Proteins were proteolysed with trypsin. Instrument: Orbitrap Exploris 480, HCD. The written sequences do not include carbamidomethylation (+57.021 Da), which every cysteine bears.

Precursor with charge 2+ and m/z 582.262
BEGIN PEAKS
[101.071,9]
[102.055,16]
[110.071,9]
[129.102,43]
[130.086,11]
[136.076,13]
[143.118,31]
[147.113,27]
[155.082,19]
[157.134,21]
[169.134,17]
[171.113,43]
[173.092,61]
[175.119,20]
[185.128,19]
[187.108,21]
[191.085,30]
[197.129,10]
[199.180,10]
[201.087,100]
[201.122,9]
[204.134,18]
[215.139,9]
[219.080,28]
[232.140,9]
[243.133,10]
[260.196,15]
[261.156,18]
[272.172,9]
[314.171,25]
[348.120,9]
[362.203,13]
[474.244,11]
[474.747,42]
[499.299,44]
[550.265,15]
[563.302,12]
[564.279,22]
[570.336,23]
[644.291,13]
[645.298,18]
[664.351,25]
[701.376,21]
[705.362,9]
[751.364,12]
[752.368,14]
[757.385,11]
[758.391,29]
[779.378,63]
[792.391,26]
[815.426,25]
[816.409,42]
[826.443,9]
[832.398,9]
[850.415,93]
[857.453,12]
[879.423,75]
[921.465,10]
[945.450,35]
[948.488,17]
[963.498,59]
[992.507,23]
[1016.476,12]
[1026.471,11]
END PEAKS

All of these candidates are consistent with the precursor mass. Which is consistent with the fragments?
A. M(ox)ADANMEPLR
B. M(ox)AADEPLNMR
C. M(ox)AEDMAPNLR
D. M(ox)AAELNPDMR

Answer: C, M(ox)AEDMAPNLR. The b and y ion matches total 4 for A, 4 for B, 9 for C and 4 for D.

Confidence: 99%
Assignments: y1 at 175.119 | y4 at 499.299 | y5 at 570.336 | y6 at 701.376 | y7 at 816.409 | y8 at 945.450 | y9 at 1016.476 | b2 at 219.080 | b3 at 348.120 | b2-64 at 155.082 | a2 at 191.085 | p-64^2 at 550.265 | Imm-E at 102.055
Probable second peptide in the scan: AELADTTSDLK, charge 2, m/z 582.29; its peaks: y1 at 147.113 | b2 at 201.087 | y2 at 260.196 | b3 at 314.171 | y5 at 563.302 | y6 at 664.351 | y7 at 779.378 | y8 at 850.415 | y9 at 963.498